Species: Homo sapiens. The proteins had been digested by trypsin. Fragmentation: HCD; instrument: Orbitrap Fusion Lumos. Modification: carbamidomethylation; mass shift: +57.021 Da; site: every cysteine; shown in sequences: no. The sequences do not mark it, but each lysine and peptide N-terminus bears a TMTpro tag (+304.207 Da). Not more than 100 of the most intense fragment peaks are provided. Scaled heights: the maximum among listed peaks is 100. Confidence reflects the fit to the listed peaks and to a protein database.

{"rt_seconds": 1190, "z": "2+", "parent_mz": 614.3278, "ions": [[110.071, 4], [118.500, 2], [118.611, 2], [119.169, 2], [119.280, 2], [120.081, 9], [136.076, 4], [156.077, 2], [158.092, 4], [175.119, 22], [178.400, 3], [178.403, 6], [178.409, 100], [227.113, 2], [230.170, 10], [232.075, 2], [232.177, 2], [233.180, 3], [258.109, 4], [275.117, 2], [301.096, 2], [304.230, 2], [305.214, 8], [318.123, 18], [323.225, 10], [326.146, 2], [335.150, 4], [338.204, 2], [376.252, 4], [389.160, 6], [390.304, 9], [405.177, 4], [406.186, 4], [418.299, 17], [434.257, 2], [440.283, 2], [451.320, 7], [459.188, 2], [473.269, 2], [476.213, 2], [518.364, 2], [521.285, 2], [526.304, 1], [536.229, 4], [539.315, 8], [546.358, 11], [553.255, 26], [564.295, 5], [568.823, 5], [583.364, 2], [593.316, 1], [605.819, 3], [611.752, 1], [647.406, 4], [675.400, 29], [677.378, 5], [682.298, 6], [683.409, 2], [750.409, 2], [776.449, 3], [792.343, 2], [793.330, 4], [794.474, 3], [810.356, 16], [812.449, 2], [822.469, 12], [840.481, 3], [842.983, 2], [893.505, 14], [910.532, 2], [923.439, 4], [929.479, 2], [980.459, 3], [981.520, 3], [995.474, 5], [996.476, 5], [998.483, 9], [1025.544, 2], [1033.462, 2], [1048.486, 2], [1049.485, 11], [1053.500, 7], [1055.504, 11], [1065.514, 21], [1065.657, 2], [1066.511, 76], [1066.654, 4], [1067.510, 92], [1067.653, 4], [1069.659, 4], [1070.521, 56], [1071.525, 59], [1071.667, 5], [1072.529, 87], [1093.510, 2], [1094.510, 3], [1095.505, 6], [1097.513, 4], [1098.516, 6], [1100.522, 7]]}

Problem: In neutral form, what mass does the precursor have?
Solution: The calculation (m/z − 1.00728) × 2 returns 1226.641 Da.

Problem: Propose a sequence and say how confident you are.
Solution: IQEFACR (very high)

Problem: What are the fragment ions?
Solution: 120.08 imm F, 158.09 y1-NH3, 175.12 y1, 305.21 intact tag, 318.12 y2-NH3, 335.15 y2, 389.16 y3-NH3, 390.30 a1, 405.18 int QEF, 406.19 y3, 418.30 b1, 476.21 int QEFA, 518.36 a2, 536.23 y4-NH3, 546.36 b2, 553.26 y4, 605.82 precursor-NH3++, 647.41 a3, 675.40 b3, 682.30 y5, 792.34 y6-H2O, 793.33 y6-NH3, 794.47 a4, 810.36 y6, 822.47 b4, 893.51 b5